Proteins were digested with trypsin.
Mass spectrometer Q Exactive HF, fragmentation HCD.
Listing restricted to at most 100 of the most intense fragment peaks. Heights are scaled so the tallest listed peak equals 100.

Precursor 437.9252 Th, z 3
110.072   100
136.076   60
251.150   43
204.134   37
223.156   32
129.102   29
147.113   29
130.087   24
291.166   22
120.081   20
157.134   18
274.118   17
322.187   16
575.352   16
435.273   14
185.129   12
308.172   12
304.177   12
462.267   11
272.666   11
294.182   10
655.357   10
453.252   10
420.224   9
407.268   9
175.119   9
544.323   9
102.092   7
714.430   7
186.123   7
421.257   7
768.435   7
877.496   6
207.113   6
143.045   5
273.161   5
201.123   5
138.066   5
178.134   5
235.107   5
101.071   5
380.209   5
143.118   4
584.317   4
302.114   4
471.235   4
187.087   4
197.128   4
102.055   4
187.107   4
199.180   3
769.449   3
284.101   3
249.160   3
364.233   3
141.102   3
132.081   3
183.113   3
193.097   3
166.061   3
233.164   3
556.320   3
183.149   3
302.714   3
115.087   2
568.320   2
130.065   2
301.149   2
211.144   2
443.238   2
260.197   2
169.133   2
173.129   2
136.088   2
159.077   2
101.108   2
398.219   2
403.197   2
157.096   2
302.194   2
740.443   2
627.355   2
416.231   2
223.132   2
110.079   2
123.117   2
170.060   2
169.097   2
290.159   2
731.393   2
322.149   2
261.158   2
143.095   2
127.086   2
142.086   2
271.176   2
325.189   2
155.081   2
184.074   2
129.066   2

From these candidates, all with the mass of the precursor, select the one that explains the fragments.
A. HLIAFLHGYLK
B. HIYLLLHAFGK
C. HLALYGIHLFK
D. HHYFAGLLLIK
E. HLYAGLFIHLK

Option: C; peptide: HLALYGIHLFK. Ion matches (b and y): 6 for A, 3 for B, 14 for C, 3 for D and 4 for E.

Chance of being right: 99%
Annotated peaks:
  101.108 K immonium
  110.072 H immonium
  120.081 F immonium
  129.102 y1-H2O
  130.087 y1-NH3
  136.076 Y immonium
  147.113 y1
  157.134 internal LA-CO
  185.129 internal LA
  204.134 y3^2+
  223.156 a2
  233.164 internal LF-CO
  251.150 b2
  261.158 internal LF
  272.666 y4^2+
  294.182 y2
  304.177 b3-H2O
  308.172 internal GIH
  322.187 b3
  364.233 internal IHL
  398.219 internal HLF
  407.268 y3
  421.257 internal GIHL
  435.273 b4
  453.252 b8^2+
  471.235 internal YGIH
  544.323 y4
  655.357 b6
  714.430 y6
  740.443 a7
  768.435 b7
  877.496 y7